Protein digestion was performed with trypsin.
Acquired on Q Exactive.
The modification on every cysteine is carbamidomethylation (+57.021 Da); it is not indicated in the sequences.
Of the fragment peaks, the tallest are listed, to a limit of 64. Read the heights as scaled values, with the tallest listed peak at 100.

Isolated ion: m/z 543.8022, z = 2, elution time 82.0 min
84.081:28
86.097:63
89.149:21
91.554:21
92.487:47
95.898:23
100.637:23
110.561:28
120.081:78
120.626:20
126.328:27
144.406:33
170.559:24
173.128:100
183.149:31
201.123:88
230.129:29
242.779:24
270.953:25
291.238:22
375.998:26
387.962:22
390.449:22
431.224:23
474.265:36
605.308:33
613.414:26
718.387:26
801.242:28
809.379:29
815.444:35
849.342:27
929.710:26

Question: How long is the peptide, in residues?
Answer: 10 residues in total.

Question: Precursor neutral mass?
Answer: The m/z less the proton mass (1.00728), all multiplied by 2, is 1085.590 Da.

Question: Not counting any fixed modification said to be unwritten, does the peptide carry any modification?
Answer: Nope.

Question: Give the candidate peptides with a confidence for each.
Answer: SLAPLMAEVR (prob. 99%)

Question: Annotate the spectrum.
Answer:
  86.097 imm L/I
  173.128 a2
  201.123 b2
  474.265 y4
  605.308 y5
  718.387 y6
  815.444 y7